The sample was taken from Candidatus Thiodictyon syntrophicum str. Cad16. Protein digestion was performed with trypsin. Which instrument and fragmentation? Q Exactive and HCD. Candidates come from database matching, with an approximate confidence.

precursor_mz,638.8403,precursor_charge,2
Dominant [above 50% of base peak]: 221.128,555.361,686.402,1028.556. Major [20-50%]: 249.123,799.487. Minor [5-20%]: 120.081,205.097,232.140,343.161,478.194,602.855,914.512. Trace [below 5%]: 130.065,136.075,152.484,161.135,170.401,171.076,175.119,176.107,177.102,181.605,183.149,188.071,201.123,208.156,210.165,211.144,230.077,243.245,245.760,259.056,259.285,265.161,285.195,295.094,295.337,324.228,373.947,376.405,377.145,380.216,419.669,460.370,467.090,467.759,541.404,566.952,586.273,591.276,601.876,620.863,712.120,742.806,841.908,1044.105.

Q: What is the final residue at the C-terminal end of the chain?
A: Arginine, R.

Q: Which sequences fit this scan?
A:
1. TFNDLMPLIGR 99%

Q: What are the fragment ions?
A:
555.361	y5
221.128	a2
1028.556	y9
686.402	y6
799.487	y7
249.123	b2
914.512	y8
120.081	Imm-F
343.161	int(NDL)
232.140	y2
478.194	b4
230.077	int(ND)
324.228	int(PLI)
175.119	y1
591.276	b5
377.145	int(FND)
183.149	int(PL-CO)
211.144	int(PL)